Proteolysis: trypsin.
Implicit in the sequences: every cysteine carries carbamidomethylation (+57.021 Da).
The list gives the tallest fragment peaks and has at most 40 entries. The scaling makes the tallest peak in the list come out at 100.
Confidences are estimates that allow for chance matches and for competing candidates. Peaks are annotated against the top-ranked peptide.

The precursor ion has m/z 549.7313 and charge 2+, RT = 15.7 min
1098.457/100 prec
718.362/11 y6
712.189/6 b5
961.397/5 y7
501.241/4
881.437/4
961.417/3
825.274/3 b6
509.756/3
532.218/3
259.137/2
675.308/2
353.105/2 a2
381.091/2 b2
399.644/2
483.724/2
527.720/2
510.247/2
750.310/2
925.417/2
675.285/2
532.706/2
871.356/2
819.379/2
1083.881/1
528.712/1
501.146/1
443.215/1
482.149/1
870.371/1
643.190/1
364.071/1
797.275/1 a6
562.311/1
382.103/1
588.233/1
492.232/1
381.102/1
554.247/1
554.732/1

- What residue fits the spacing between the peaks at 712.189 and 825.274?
  gap=113.085; residue=leucine or isoleucine (L/I); residue mass=113.084

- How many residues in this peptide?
  Its length is 8 residues.

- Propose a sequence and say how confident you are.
  HY[Phospho]GCNIVR
Probability: 0.99
Other possibilities: none

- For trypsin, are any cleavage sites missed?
  No, none.

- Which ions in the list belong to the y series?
  y6 and y7.

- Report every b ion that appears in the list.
  b2, b5 and b6.

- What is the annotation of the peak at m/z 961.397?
  mz=961.397; ion=y7; description=the last 7 residues (YGCNIVR), charge 1+